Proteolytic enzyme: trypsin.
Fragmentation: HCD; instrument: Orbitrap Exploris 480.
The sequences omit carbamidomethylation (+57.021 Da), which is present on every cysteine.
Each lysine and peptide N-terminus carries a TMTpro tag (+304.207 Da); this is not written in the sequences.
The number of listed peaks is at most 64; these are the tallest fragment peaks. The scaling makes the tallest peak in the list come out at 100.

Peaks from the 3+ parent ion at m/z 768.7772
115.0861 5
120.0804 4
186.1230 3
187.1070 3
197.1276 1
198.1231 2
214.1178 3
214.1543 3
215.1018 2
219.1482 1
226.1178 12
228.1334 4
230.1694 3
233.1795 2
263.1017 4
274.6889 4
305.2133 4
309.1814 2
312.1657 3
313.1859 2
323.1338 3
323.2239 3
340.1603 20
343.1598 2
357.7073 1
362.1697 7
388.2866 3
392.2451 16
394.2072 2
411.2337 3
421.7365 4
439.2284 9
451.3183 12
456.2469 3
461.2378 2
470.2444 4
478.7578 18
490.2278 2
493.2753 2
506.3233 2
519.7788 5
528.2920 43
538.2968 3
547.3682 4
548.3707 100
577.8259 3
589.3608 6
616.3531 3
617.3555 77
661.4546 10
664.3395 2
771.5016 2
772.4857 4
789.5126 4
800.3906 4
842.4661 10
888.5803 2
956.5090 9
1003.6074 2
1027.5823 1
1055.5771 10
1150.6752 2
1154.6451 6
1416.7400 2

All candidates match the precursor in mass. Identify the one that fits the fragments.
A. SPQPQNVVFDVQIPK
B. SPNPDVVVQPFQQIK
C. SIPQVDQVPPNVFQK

Candidate A, SPQPQNVVFDVQIPK. Per candidate, the matched b and y ions number 15 for A, 2 for B and 2 for C.

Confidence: confident, 99%
Identified fragments: 451.32 y_1+ | 548.37 y_2+ | 274.69 y_2++ | 661.45 y_3+ | 789.51 y_4+ | 888.58 y_5+ | 1003.61 y_6+ | 1150.68 y_7+ | 392.25 b_1+ | 617.36 b_3+ | 842.47 b_5+ | 956.51 b_6+ | 1055.58 b_7+ | 1154.65 b_8+ | 1416.74 b_10+ | 771.50 y_4-H2O+ | 772.49 y_4-NH3+ | 589.36 a_3+ | 1027.58 a_7+ | 186.12 int(NV-CO) | 187.11 int(DV-CO) | 198.12 int(PQ-CO) | 214.12 int(NV) | 215.10 int(DV) | 226.12 int(PQ) | 228.13 int(VQ) | 263.10 int(FD) | 313.19 int(NVV) | 340.16 int(PQN) | 343.16 int(DVQ) | 362.17 int(VFD) | 439.23 int(PQNV) | 456.25 int(DVQI) | 461.24 int(VVFD) | 490.23 int(FDVQ) | 538.30 int(PQNVV) | 664.34 int(PQPQNV) | 120.08 immonium F | 305.21 intact tag